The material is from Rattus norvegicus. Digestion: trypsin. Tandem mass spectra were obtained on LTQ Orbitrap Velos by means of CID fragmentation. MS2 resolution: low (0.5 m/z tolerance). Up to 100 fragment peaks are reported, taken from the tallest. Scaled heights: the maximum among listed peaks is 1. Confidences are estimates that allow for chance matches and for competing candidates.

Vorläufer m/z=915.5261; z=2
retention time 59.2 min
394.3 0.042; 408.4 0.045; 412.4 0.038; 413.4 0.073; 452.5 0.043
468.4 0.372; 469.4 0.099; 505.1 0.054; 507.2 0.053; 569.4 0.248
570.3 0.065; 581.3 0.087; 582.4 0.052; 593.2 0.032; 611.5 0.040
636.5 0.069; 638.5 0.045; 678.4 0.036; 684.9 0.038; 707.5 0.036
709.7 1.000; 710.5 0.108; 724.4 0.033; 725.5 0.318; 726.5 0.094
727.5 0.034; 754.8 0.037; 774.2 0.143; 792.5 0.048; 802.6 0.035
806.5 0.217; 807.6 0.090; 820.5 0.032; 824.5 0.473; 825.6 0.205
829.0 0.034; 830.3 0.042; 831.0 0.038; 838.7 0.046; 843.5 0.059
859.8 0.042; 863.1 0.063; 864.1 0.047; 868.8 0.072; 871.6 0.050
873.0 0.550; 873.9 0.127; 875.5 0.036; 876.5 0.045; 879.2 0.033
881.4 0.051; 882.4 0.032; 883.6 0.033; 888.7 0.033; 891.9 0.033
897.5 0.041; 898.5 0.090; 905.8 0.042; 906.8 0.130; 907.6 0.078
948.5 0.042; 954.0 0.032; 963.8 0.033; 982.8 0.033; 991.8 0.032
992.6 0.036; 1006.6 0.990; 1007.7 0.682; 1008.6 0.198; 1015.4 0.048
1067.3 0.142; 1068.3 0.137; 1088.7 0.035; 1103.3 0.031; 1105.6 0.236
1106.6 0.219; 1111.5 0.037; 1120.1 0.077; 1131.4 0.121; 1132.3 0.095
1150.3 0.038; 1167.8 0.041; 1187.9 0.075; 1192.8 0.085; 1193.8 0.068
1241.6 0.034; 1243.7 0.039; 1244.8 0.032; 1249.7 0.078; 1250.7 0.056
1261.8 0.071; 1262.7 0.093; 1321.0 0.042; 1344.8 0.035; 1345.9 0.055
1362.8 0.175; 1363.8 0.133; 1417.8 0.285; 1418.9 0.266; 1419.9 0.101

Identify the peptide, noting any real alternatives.
#1 VAIEPAGSVPALGVTPPVR 0.99

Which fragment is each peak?
y15^2: 709.7
y10: 1006.6
y10 isotope: 1007.7
b9: 824.5
y4: 468.4
y7 or b8: 725.5
y15: 1417.8
y15 isotope: 1418.9
y5: 569.4
b12 or y11: 1105.6
b9-H2O: 806.5
b9 isotope: 825.6
b15: 1362.8
y16^2: 774.2
b15 isotope: 1363.8
precursor-H2O^2: 906.8
y4 isotope: 469.4
b9-H2O isotope: 807.6
b6: 581.3
y12: 1192.8
y13: 1249.7
b14: 1261.8
y12 isotope: 1193.8
y5 isotope: 570.3
y13 isotope: 1250.7
y8: 838.7
b7: 638.5
b14-H2O: 1243.7
b11: 992.6
b15-H2O: 1344.8
b14-H2O isotope: 1244.8
y8-H2O: 820.5

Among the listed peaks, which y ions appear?
y4, y5, y8, y10, y12, y13, y15 and y16.

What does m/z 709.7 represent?
The peak at m/z 709.7 is assigned to y15^2, which represents the last 15 residues (PAGSVPALGVTPPVR), charge 2+.

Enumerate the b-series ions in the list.
b6, b7, b9, b11, b14 and b15.

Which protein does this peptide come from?
Heparan sulfate proteoglycan 2 (Hspg2, F1LTJ5), residues 2438 to 2456.